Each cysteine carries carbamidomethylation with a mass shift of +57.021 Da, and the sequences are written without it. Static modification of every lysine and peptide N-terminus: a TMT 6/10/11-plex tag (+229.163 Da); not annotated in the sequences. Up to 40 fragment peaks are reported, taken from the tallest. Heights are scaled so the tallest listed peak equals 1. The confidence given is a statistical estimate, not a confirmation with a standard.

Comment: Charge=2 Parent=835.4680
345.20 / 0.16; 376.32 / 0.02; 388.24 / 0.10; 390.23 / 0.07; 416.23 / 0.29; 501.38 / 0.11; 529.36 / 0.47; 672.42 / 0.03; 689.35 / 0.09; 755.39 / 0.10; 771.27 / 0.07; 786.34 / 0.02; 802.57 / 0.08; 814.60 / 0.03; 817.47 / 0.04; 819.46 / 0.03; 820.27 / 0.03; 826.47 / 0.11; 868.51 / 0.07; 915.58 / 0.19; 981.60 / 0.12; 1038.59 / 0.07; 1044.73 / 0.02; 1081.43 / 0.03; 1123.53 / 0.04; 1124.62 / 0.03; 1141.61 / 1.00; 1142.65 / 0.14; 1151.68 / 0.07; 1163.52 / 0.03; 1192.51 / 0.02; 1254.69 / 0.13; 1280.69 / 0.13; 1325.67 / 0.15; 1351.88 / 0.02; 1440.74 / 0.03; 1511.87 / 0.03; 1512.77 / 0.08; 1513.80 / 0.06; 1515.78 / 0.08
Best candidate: DALPELLGLEAGSR [firm]
Chemical formula: C70[13C]4H125N18[15N]O24
Calculated mass: 1668.9249 Da
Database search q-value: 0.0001
Species: Homo sapiens
Measured neutral mass: 1668.921 Da
Marked peaks: 345.20 b1 | 388.24 a2 | 390.23 y4 | 416.23 b2 | 501.38 a3 | 529.36 b3 | 672.42 y7-NH3 | 689.35 y7 | 755.39 b5 | 802.57 y8 | 826.47 parent-H2O^2 | 868.51 b6 | 915.58 y9 | 981.60 b7 | 1038.59 b8 | 1123.53 y11-H2O | 1141.61 y11 | 1142.65 y11 M+1 | 1151.68 b9 | 1254.69 y12 | 1280.69 b10 | 1325.67 y13 | 1351.88 b11

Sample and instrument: The biological source of the sample is Homo sapiens. Experimental condition: fraction: 5. Proteolytic enzyme: trypsin. The fragmentation method was CID, and the measurements were made on Orbitrap Fusion Lumos. Expect fragment mass errors of up to 0.5 m/z.